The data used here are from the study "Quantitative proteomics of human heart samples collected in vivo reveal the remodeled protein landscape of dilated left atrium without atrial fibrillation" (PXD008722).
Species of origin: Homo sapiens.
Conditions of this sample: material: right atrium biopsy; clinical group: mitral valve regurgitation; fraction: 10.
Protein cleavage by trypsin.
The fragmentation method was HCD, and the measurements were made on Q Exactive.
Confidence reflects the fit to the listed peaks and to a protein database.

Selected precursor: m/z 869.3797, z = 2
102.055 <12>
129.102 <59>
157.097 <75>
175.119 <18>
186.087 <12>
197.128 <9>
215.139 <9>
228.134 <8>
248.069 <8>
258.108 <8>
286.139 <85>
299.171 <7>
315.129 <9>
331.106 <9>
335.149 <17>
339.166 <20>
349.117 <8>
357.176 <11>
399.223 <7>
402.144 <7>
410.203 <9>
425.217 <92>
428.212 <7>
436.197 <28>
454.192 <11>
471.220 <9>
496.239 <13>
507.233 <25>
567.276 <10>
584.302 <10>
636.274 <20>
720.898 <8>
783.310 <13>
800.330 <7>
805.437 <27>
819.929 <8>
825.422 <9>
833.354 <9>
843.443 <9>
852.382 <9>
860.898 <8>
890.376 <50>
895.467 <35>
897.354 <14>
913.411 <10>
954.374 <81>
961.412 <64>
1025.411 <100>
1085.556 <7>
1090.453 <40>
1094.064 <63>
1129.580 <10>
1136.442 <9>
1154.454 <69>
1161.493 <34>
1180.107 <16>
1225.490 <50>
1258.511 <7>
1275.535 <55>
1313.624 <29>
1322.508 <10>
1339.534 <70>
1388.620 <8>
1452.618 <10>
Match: GVEINAEAGNM[+15.9949]EATC[+57.0215]R - 0.99
Modifications: oxidation on M11 and carbamidomethylation on C15 | Formula: C67H112N22O28S2 | Precursor mass error: -0.5 ppm | Bond coverage: 14 of 15 | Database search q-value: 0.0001 | From protein: Delta-sarcoglycan (SGCD, Q92629) | Protein positions: 206-221 | Taxon: Homo sapiens | Precursor neutral mass: 1736.745 Da | Order not fixed by the main ion series: G1-V2
Fragment assignments: 102.055 -> imm(E); 129.102 -> a2; 157.097 -> b2; 175.119 -> y1; 186.087 -> int NA; 228.134 -> int IN; 258.108 -> int EAG; 286.139 -> b3; 299.171 -> int INA; 315.129 -> int NAE; 335.149 -> y2; 339.166 -> int EIN-H2O; 357.176 -> int EIN; 399.223 -> b4; 428.212 -> int EINA; 436.197 -> y3; 496.239 -> b5-NH3; 507.233 -> y4; 567.276 -> b6-NH3; 584.302 -> b6; 636.274 -> y5; 783.310 -> y6; 833.354 -> y7-CH4SO; 890.376 -> y8-CH4SO; 897.354 -> y7; 954.374 -> y8; 961.412 -> y9-CH4SO; 1025.411 -> y9; 1090.453 -> y10-CH4SO; 1136.442 -> y10-H2O; 1154.454 -> y10; 1161.493 -> y11-CH4SO; 1225.490 -> y11; 1275.535 -> y12-CH4SO; 1322.508 -> y12-NH3; 1339.534 -> y12; 1388.620 -> y13-CH4SO; 1452.618 -> y13